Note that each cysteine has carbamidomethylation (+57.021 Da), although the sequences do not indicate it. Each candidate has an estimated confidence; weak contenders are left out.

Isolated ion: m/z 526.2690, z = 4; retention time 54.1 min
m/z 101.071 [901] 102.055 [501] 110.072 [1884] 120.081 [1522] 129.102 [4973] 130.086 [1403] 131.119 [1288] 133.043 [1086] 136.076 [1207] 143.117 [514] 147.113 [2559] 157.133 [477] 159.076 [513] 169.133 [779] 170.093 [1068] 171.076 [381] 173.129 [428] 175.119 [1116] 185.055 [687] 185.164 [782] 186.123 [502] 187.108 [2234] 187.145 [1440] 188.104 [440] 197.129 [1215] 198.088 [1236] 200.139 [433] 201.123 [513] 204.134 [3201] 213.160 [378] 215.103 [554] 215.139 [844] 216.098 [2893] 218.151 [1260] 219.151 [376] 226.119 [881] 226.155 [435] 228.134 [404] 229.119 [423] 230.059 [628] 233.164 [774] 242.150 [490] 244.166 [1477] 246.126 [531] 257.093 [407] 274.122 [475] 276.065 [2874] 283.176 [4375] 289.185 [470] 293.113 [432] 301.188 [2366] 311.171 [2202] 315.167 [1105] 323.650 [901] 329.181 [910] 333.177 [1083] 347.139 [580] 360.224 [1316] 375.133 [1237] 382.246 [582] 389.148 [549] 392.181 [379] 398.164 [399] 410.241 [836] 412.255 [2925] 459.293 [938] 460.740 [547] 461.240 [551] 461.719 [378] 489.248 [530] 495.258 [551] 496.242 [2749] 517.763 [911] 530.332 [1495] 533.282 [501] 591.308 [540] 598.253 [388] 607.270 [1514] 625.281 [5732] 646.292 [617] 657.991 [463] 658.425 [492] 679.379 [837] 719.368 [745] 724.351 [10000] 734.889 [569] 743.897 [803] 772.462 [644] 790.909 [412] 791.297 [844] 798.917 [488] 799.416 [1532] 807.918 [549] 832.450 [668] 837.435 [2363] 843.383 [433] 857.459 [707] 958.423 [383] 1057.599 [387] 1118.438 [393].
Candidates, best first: {"ICDVQEGDKADVNKAVAAAK": "confident"}
Precursor mass error: -0.2 ppm
Explained intensity: 23%
Bond coverage: 14 of 19
Measured neutral mass: 2101.047 Da
Marked peaks: 101.071: imm. Q; 102.055: imm. E; 129.102: y1-H2O; 130.086: y1-NH3; 133.043: imm. C(cam); 147.113: y1; 200.139: y2-H2O; 201.123: y2-NH3; 218.151: y2; 246.126: a2; 274.122: b2; 289.185: y3; 360.224: y4; 389.148: b3; 459.293: y5; 530.332: y6; 658.425: y7; 679.379: y14++; 734.889: y15-H2O++; 743.897: y15++; 772.462: y8; 798.917: y16-H2O++; 799.416: y16-NH3++; 807.918: y16++; 857.459: y17++; 1057.599: y11

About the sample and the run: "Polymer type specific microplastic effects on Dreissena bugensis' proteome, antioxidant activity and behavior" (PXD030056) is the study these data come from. The sample is from Dreissena rostriformis bugensis. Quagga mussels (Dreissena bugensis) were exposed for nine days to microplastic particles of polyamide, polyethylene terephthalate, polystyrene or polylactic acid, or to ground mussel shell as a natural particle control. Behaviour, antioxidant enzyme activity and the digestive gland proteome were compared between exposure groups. Sample conditions: material: digestive gland. The peptides come from proteins digested with trypsin. Acquired on Q Exactive HF-X.